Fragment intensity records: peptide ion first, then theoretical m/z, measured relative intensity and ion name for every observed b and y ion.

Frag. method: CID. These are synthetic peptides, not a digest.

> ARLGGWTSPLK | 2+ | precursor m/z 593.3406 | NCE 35
228.1399	5	b5(2+)
228.1455	5	b2
260.1969	5	y2
321.1795	1	b6(2+)
341.2296	2	b3
357.2496	56	y3
366.2080	1	y6(2+)
371.7034	1	b7(2+)
398.2510	2	b4
415.2194	2	b8(2+)
423.2294	1	y8(2+)
444.2816	18	y4
455.2725	13	b5
463.7458	5	b9(2+)
479.7715	1	y9(2+)
545.3293	10	y5
557.8220	2	y10(2+)
641.3518	13	b6
731.4086	3	y6
742.3995	19	b7
788.4301	5	y7
829.4315	100	b8
845.4516	11	y8
926.4843	1	b9
958.5356	21	y9
1039.5684	80	b10

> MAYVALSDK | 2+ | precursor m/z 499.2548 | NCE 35
147.1128	3	y1
203.0849	22	b2
262.1397	6	y2
267.1501	1	y5(2+)
349.1718	14	y3
366.1482	26	b3
398.2160	15	y7(2+)
433.7346	1	y8(2+)
462.2558	19	y4
465.2166	21	b4
533.2930	48	y5
536.2537	11	b5
632.3614	42	y6
649.3378	13	b6
736.3698	8	b7
795.4247	100	y7
851.3968	3	b8
866.4618	27	y8

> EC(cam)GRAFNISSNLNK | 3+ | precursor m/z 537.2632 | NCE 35
252.1052	1	b4(2+)
261.1557	3	y2
288.1610	2	y5(2+)
290.0805	1	b2
331.6770	8	y6(2+)
347.1020	1	b3
361.1580	1	b6(2+)
374.2398	3	y3
388.2191	6	y7(2+)
418.1794	4	b7(2+)
445.2405	5	y8(2+)
474.7214	9	b8(2+)
488.2827	9	y4
503.2031	1	b4
518.2375	7	b9(2+)
554.2933	1	y10(2+)
561.7535	1	b10(2+)
574.2402	1	b5
575.3148	32	y5
618.7750	1	b11(2+)
632.3439	1	y11(2+)
660.8546	12	y12(2+)
662.3468	100	y6
675.3170	1	b12(2+)
721.3086	1	b6
732.3384	2	b13(2+)
740.8699	2	y13(2+)
775.4308	15	y7
835.3516	2	b7
889.4738	8	y8
948.4356	1	b8
1035.4677	1	b9
1036.5422	1	y9
1107.5793	1	y10

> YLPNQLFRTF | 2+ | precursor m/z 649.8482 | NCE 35
267.1339	3	y2
277.1547	4	b2
374.2074	1	b3
423.2350	5	y3
463.2481	1	y7(2+)
511.7745	100	y8(2+)
516.7849	1	b8(2+)
567.3087	11	b9(2+)
568.3166	2	y9(2+)
570.3035	4	y4
616.3090	1	b5
683.3875	2	y5
729.3930	2	b6
811.4461	1	y6
876.4614	3	b7
925.4890	1	y7
1022.5418	14	y8
1032.5625	4	b8
1133.6102	1	b9
1135.6259	1	y9